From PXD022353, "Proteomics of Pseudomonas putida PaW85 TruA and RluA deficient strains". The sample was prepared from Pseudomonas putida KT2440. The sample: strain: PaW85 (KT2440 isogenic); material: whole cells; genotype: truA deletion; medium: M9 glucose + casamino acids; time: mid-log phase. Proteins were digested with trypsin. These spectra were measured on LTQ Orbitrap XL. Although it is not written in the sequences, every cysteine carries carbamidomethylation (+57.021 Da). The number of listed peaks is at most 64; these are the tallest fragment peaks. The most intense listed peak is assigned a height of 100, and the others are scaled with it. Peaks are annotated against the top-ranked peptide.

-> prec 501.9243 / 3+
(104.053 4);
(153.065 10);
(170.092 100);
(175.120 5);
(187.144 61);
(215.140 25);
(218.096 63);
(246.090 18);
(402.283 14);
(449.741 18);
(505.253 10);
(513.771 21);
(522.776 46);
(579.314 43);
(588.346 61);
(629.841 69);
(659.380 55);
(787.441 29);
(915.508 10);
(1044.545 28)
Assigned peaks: imm(M) = 104.053; int TI-CO = 187.144; int TI = 215.140; a2 = 218.096; b2 = 246.090; y3 = 402.283; y8-NH3++ = 449.741; y9-H2O++ = 513.771; y9++ = 522.776; y10++ = 579.314; y5 = 588.346; y11++ = 629.841; y6 = 659.380; y7 = 787.441; y8 = 915.508; y9 = 1044.545
Potential peptides:
- NMTIEQQAGEVRK (99%)
Modifications: none
Elemental formula: C61H106N20O22S
Error: -0.0 ppm
Intensity explained: 82%
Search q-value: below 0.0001
From protein: Inosine-5'-monophosphate dehydrogenase (guaB, Q88P22)
Taxon: Pseudomonas putida
Order not fixed by the main ion series: N1-M2, G9-E10, V11-K13